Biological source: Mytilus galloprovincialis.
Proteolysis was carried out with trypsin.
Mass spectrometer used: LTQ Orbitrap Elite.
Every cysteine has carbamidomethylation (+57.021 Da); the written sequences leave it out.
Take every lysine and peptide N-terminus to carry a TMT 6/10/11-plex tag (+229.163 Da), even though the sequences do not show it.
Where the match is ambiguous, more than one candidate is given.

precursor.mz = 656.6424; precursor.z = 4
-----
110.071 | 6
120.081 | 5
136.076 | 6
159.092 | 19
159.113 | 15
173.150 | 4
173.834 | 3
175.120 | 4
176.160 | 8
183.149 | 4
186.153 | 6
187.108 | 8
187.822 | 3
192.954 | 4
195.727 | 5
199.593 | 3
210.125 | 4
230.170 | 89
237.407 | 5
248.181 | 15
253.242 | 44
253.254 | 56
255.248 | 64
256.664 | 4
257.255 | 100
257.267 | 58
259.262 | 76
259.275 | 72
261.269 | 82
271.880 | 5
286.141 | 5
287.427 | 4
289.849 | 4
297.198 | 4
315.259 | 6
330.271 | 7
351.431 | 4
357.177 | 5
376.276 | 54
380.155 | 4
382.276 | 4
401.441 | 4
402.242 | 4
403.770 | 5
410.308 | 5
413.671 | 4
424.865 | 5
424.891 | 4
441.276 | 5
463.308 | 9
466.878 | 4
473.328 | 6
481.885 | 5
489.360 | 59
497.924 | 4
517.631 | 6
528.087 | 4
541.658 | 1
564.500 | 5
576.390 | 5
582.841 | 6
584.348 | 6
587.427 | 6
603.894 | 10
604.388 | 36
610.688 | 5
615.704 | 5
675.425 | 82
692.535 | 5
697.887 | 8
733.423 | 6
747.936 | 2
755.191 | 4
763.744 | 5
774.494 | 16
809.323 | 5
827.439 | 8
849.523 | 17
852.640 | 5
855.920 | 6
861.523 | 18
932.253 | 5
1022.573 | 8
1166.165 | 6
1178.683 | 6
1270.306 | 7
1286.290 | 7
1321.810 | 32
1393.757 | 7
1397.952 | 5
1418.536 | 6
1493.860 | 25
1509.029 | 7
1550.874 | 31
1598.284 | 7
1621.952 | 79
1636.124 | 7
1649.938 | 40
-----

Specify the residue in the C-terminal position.
Lysine (K).

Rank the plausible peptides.
KFDKN[Deamidated]GDGVISVADLK [0.98]

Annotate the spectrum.
376.276 [y1], 489.360 [y2], 604.388 [y3], 675.425 [y4], 774.494 [y5], 861.523 [y6], 587.427 [b1], 849.523 [b3], 603.894 [b4++], 1321.810 [b5], 441.276 [b5+++], 1493.860 [b7], 1550.874 [b8], 517.631 [b8+++], 1649.938 [b9], 1621.952 [a9], 286.141 [int(VAD)], 120.081 [immonium F], 230.170 [whole tag]

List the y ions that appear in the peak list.
y1, y2, y3, y4, y5 and y6.

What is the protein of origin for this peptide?
EF-hand domain-containing protein (MGAL_10B017415, A0A8B6ELY9), residues 76 to 91.